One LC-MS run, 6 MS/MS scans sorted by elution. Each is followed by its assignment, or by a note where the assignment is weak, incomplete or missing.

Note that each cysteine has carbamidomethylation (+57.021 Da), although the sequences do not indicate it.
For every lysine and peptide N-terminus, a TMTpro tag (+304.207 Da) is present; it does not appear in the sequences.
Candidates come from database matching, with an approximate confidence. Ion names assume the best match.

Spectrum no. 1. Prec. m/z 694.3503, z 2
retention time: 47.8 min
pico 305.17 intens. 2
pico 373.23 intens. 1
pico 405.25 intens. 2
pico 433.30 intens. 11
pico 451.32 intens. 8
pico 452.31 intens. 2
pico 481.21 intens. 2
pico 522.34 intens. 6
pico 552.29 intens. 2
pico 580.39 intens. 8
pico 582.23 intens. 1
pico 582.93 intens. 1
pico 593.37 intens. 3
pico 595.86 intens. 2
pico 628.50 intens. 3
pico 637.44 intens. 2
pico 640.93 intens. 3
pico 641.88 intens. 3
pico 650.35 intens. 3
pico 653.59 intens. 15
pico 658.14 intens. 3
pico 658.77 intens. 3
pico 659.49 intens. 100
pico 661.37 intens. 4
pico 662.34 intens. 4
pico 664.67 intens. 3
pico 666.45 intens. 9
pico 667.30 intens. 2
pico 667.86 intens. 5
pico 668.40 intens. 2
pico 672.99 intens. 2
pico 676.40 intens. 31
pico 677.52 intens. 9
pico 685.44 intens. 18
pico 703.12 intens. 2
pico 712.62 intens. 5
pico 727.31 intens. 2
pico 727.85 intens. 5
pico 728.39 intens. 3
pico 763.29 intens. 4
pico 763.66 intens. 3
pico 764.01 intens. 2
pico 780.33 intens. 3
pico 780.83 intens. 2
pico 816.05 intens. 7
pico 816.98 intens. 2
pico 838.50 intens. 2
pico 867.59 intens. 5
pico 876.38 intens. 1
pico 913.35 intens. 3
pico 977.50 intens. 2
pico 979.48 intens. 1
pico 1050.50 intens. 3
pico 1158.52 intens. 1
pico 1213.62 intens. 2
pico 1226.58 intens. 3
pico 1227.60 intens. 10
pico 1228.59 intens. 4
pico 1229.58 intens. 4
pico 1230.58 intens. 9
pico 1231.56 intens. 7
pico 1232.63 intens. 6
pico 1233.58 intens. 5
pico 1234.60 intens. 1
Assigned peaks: [(913.35, "y8"), (661.37, "b4"), (979.48, "b7 +CSA"), (1050.50, "b8 +A"), (1213.62, "b9 +Y"), (838.50, "y7-H2O"), (685.44, "prec-H2O^2")]
Peptide call: GLGECSAAYR
Match probability: 55%
Alternative assignments: none of these (prob. 45%)

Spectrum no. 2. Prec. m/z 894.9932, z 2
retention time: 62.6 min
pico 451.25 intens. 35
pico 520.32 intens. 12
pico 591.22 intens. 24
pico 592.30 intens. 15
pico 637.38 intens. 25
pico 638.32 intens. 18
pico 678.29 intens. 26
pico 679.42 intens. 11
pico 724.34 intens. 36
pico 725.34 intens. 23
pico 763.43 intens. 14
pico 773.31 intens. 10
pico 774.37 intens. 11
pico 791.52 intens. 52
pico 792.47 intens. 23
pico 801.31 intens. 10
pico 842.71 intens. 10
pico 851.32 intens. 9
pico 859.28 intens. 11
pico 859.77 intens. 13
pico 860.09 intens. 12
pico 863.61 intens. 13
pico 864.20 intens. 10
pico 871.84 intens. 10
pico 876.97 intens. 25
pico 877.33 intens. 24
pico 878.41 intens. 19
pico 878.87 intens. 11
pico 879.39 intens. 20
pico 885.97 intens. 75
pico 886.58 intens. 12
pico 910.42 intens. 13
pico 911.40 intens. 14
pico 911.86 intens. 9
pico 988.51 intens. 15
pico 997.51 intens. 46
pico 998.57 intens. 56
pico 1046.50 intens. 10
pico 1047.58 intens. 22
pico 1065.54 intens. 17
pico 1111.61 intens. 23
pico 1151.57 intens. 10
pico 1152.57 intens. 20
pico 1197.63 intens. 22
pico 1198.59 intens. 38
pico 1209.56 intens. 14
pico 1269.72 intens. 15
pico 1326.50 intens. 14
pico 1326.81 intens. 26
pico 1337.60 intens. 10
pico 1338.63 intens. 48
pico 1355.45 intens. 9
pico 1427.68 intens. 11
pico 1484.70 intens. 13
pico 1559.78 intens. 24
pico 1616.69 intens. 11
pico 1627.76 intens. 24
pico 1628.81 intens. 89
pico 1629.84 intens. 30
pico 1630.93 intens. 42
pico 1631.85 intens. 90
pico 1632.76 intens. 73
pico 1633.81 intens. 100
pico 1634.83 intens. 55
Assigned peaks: no ion series assigned
Peptide call: no peptide assigned

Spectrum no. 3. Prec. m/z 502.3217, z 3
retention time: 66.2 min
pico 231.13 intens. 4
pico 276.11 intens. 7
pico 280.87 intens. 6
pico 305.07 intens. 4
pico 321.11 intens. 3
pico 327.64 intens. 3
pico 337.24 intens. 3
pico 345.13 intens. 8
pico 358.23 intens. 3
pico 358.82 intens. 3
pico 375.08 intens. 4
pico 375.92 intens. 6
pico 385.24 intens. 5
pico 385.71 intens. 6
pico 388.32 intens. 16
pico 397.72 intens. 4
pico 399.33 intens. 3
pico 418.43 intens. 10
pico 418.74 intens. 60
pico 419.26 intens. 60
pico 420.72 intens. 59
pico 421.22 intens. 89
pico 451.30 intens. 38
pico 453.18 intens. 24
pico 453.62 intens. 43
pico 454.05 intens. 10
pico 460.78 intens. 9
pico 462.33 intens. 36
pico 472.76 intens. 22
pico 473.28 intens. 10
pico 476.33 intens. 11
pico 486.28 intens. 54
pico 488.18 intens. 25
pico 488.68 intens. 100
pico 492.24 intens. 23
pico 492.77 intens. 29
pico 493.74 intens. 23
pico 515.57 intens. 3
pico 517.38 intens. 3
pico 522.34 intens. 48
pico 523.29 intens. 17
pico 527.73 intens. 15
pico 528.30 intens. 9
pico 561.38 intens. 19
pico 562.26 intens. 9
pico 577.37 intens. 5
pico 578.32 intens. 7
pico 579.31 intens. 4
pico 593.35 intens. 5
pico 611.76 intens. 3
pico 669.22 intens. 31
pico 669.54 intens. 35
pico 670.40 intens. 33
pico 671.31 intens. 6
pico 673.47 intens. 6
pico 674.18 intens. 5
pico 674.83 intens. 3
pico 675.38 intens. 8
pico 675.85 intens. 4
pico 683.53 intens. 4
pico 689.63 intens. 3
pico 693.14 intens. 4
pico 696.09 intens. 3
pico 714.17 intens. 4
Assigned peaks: no ion series assigned
Peptide call: no confident match

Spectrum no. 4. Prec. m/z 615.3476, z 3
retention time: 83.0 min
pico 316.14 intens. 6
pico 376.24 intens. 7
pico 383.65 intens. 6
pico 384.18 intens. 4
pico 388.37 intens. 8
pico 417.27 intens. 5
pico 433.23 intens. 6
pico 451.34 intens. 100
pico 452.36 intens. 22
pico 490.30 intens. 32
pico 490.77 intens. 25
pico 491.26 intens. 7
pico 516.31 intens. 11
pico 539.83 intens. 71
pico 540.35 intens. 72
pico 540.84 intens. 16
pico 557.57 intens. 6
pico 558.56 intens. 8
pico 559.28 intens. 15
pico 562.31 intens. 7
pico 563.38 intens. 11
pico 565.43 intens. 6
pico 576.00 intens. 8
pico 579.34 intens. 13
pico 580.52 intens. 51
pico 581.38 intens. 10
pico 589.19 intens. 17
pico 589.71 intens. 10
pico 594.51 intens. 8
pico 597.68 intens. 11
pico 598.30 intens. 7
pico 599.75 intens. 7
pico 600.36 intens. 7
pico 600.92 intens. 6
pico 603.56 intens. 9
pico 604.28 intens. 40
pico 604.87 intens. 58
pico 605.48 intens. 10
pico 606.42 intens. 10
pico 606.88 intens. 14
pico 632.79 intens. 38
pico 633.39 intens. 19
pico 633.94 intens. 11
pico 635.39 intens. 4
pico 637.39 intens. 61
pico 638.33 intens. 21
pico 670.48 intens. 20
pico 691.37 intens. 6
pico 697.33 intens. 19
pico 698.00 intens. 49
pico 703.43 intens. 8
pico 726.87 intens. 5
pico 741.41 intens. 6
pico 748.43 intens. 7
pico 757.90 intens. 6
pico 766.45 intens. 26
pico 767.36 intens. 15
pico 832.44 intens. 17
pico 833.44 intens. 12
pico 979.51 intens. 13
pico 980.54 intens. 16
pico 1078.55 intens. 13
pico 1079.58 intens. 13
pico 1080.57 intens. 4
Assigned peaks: [(451.34, "y1 +K"), (580.52, "y2 +E"), (637.39, "y3 +G"), (766.45, "y4 +E"), (703.43, "b4"), (832.44, "b5 +E"), (979.51, "b6 +F"), (490.30, "b6^2"), (1078.55, "b7 +V"), (539.83, "b7^2"), (604.28, "b8^2 +E"), (632.79, "b9^2 +G"), (697.33, "b10^2 +E"), (563.38, "y2-NH3"), (748.43, "y4-H2O"), (452.36, "y1 M+1"), (581.38, "y2 M+1"), (638.33, "y3 M+1"), (767.36, "y4 M+1"), (833.44, "b5 M+1")]
Peptide call: DLGIEFVEGEK
Match probability: 98%
Mods: only the fixed ones

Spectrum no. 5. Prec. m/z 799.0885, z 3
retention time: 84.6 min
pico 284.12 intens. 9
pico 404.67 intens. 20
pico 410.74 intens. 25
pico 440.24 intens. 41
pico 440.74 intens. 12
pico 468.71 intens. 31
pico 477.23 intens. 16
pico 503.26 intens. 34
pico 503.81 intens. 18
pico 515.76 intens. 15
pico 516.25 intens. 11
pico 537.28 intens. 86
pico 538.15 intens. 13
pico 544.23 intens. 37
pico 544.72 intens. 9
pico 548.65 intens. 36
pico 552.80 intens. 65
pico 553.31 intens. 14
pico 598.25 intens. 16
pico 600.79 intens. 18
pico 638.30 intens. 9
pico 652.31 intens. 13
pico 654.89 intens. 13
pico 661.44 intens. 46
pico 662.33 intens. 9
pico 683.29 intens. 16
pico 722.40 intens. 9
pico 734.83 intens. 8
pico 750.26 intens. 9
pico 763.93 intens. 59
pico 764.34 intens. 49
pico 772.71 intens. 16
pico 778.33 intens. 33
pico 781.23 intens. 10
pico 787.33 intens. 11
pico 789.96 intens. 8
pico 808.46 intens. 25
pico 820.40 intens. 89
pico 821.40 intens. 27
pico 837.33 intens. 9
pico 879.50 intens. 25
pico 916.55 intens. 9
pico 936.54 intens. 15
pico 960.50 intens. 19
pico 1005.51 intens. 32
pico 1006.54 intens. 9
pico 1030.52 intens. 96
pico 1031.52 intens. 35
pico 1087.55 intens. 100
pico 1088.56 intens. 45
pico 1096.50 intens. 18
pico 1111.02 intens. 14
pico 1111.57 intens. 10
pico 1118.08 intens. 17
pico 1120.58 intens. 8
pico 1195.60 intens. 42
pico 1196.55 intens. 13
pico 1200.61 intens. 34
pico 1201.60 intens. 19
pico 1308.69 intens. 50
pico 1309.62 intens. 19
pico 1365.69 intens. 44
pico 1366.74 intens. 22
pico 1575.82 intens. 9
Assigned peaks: no ion series assigned
Peptide call: no confident match

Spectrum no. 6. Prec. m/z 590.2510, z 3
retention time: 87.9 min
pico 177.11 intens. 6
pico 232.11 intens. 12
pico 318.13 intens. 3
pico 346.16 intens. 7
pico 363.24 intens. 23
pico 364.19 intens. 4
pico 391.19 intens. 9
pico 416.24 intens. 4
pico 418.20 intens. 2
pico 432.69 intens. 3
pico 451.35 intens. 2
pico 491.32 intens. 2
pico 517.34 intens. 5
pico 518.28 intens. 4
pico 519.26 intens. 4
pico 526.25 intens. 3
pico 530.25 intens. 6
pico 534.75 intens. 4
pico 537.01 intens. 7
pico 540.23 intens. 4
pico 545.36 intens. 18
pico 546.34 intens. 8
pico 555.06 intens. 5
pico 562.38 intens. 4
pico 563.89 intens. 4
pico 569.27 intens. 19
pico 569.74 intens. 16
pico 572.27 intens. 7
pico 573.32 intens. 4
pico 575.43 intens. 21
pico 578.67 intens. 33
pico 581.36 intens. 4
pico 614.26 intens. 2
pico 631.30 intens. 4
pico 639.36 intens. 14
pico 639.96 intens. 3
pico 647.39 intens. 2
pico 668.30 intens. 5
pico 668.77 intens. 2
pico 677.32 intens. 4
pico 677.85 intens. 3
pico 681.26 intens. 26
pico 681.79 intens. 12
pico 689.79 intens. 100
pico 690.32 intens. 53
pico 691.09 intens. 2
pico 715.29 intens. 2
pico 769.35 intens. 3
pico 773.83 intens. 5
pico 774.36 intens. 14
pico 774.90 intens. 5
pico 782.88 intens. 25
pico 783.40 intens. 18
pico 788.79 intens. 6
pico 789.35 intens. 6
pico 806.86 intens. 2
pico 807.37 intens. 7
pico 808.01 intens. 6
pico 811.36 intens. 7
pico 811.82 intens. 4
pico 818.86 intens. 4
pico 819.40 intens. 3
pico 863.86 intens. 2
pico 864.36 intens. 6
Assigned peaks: no ion series assigned
Peptide call: unidentified

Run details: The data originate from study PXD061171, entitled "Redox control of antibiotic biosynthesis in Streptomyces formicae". Sample organism: Streptomyces formicae. Biomass from SFM agar (5 days, cellophane) lysed in SDS, chloroform/methanol precipitation, trypsin digestion in SDC, TMT16plex labelling, pooled, high-pH reversed-phase fractionation, LC-MS/MS on Orbitrap Eclipse. The sample: material: whole-cell biomass; medium: SFM agar; time: 5 days growth. Enzyme used for proteolysis: trypsin. The spectra come from Orbitrap Eclipse, and fragmentation was by CID. Low-resolution MS/MS; allow 0.5 m/z on fragment masses.